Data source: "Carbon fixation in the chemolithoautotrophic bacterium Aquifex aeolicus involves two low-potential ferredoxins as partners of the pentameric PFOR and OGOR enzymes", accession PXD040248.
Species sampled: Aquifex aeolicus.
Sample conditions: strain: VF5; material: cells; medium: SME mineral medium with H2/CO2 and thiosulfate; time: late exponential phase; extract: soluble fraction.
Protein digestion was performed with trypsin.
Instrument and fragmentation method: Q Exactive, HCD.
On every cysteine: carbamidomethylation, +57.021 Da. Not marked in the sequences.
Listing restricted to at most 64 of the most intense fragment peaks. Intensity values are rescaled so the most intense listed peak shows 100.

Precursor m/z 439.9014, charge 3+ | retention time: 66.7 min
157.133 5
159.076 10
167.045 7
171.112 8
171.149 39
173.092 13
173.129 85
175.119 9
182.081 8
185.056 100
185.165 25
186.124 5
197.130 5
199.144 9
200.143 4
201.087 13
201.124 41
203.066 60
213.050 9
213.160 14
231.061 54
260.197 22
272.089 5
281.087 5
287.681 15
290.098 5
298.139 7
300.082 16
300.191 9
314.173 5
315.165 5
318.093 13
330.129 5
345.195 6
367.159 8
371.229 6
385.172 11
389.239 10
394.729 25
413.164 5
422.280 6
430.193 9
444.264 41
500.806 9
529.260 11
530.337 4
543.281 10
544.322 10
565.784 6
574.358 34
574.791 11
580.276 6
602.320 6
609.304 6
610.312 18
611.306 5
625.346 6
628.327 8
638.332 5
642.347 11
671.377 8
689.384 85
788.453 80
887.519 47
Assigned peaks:
ion	m/z
y2 +IK	260.197
y3 +E	389.239
y5 +GK	574.358
y5^2	287.681
y6 +D	689.384
y6^2	345.195
y7 +V	788.453
y7^2	394.729
y8 +V	887.519
y8^2	444.264
y9^2 +I	500.806
y10^2 +S	544.322
b2 +DD	231.061
b3 +S	318.093
y3-18	371.229
y6-18	671.377
b2-18	213.050
b3-18	300.082
b4-18	413.164
b6-18	611.306
a2	203.066
a3	290.098
int VV-28	171.149
int SI-28	173.129
int IV-28	185.165
int GK	186.124
int VV	199.144
int SI	201.124
int IV	213.160
int SIV	300.191
int VVD	314.173
int GKE	315.165
int DGKE	430.193
Interpretation: DDSIVVDGKEIK
ID confidence: 0.99
Mods: none; Elemental formula: C56H96N14O22; Calculated mass: 1316.6824 Da; Bond coverage: 8 of 11; Organism: Aquifex aeolicus; Observed mass: 1316.682 Da